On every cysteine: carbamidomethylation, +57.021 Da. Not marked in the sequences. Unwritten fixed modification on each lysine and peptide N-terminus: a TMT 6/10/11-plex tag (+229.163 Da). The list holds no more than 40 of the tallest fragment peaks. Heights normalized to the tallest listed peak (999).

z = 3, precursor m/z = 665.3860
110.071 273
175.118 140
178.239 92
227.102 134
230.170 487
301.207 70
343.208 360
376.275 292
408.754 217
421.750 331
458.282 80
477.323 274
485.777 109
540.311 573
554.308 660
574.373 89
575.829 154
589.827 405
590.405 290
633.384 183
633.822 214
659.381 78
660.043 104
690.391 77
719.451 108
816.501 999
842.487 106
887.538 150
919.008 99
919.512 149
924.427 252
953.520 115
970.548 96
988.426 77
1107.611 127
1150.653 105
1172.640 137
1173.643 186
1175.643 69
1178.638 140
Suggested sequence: IDRLDGAHAPELTK [99%]
Modifications: only the fixed ones | Monoisotopic mass: 1993.1362 Da | Error: -0.0 ppm | Bonds covered: 9 of 13 | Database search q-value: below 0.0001 | Source protein: Thioredoxin domain-containing protein (GLRX3, A0ABI7X5S0) | Order taken from the database: I1-D2, R3-D5, G6-A7
Peak annotations:
- immonium H, 110.071
- internal PE, 227.102
- intact tag, 230.170
- y1, 376.275
- y5^2+, 408.754
- b5^2+, 421.750
- b2, 458.282
- y2, 477.323
- b7^2+, 485.777
- b8^2+, 554.308
- b9^2+, 589.827
- y3, 590.405
- parent-H2O^3+, 659.381
- y4, 719.451
- y5, 816.501
- b5, 842.487
- y6, 887.538
- b7-NH3, 953.520
- b7, 970.548
- b8, 1107.611
- a9, 1150.653
- b9, 1178.638

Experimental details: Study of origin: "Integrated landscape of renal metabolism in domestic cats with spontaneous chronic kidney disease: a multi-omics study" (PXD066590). Sample origin: Felis catus. Sample conditions: material: kidney cortex. Cleaved with trypsin. The instrument used was Orbitrap Fusion Lumos.